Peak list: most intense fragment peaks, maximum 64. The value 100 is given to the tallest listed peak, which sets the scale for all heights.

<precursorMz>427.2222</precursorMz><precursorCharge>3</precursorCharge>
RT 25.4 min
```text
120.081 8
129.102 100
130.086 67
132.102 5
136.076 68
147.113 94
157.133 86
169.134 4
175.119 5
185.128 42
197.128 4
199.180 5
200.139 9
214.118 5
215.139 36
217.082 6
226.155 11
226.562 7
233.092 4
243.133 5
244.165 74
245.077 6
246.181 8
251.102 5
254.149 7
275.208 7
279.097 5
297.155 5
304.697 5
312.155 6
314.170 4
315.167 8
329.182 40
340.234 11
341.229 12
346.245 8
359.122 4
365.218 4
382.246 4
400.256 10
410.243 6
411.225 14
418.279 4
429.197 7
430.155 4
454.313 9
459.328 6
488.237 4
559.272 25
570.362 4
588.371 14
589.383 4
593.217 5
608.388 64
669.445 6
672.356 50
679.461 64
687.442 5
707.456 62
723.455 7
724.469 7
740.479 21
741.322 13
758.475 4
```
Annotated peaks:
y1 +K: 147.113
y2 +K: 275.208
y3 +A: 346.245
y4 +I: 459.328
y5 +E: 588.371
y6 +V: 687.442
y7 +A: 758.475
b2 +YD: 279.097
b5 +ENA: 593.217
y1-H2O: 129.102
y1-NH3: 130.086
y5-H2O: 570.362
a2: 251.102
internal EIA: 314.170
internal DEN: 359.122
internal DENA: 430.155
imm. Y: 136.076
Plausible peptides:
* YDENAVEIAKK (prob. 0.99)
PTMs: none; Formula: C56H90N14O20; Share of listed intensity explained: 33%; Backbone bonds with an ion: 8 of 10; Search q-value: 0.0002; Protein match: Type II secretory pathway, component PulD (Ferpe_1676, H9UDZ1); Organism: Fervidobacterium pennivorans; Residues the ladder does not order: Y1-D2, E3-N4

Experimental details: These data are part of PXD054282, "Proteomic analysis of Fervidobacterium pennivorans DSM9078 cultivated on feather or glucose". Sample from Fervidobacterium pennivorans DSM 9078. Recorded for this sample: strain: DSM 9078; genome: CP003260. Cleaved with trypsin. Instrument for these spectra: Orbitrap Exploris 480.